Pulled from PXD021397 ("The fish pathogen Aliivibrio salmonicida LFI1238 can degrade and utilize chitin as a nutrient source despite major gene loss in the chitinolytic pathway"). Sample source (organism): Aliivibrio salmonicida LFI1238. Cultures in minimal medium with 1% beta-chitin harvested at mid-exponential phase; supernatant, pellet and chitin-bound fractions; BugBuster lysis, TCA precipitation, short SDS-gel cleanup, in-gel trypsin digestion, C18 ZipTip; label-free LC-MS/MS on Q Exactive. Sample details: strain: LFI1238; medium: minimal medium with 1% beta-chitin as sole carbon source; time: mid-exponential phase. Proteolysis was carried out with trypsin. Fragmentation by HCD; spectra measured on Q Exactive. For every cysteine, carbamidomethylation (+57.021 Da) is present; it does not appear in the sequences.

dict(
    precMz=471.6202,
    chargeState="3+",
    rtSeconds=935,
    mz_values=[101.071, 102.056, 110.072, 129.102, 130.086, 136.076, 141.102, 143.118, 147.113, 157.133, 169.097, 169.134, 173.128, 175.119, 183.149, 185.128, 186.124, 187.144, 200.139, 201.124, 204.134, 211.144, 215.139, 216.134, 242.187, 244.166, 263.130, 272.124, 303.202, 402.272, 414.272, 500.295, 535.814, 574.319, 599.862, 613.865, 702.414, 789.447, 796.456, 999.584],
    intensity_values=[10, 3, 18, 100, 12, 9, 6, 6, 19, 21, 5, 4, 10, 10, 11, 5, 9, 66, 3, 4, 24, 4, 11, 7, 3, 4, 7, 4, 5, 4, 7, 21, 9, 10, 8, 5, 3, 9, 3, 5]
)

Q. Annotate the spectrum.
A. 129.102 y1-H2O, 187.144 a2, 204.134 y2, 500.295 y10²⁺, 147.113 y1, 130.086 y1-NH3, 215.139 b2, 183.149 internal-PI-CO, 574.319 y6, 173.128 internal-IS-CO, 535.814 y11²⁺, 186.124 y2-H2O, 789.447 y8, 599.862 y12²⁺, 414.272 b4, 216.134 internal-SK, 141.102 internal-AP-CO, 169.097 internal-AP, 303.202 y3, 999.584 y10, 402.272 y4, 201.124 internal-IS, 272.124 internal-GDV, 211.144 internal-PI, 702.414 y7, 200.139 internal-KA, 242.187 internal-LK

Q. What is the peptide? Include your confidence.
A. TLKAPISKGDVVGK
Chance of being right: 99%

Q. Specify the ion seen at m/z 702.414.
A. At m/z 702.414 the ion is y7, which denotes the last 7 residues (KGDVVGK), charge 1+.

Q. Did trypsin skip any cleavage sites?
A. 2, C-terminal to K3 and K8.